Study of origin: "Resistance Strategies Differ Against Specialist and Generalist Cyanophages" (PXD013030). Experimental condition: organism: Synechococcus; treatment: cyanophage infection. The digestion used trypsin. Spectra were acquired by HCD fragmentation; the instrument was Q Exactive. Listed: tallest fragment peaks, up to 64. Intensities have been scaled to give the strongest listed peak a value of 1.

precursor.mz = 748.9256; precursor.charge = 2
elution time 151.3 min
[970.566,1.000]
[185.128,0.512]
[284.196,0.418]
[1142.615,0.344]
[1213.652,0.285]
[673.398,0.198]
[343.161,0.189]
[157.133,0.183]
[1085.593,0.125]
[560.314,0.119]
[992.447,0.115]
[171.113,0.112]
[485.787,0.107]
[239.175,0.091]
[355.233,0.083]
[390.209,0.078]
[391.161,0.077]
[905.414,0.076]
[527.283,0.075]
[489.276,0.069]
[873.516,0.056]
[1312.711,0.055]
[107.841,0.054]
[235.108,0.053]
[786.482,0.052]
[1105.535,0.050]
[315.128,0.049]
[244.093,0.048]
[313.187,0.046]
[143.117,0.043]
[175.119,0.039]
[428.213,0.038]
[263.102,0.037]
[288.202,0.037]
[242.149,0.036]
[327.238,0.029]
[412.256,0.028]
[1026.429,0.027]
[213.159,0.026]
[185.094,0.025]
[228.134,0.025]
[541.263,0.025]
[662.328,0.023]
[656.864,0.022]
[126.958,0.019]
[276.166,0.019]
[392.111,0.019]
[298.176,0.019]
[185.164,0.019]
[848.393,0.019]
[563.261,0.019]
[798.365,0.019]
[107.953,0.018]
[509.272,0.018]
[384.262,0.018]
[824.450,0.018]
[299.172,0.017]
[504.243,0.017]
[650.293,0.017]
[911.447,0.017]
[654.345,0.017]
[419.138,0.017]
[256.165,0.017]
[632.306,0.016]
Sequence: ALVAGDPSILAVNTR - likely, 65%; else AIVAGDPSIIAVNTR - unlikely, 30%
The I/L forms fit the peaks equally well.
Fragment ions for the first candidate:
175.119 → y1
276.166 → y2
390.209 → y3
489.276 → y4
560.314 → y5
673.398 → y6
786.482 → y7
873.516 → y8
970.566 → y9
485.787 → y9^2
1085.593 → y10
1142.615 → y11
1213.652 → y12
1312.711 → y13
656.864 → y13^2
185.128 → b2
284.196 → b3
355.233 → b4
412.256 → b5
527.283 → b6
824.450 → b9
509.272 → b6-H2O
157.133 → a2
327.238 → a4
384.262 → a5
143.117 → int. VA-CO
171.113 → int. VA
185.094 → int. PS
185.164 → int. LV-CO
213.159 → int. LV
228.134 → int. VAG
244.093 → int. AGD
298.176 → int. PSI
343.161 → int. VAGD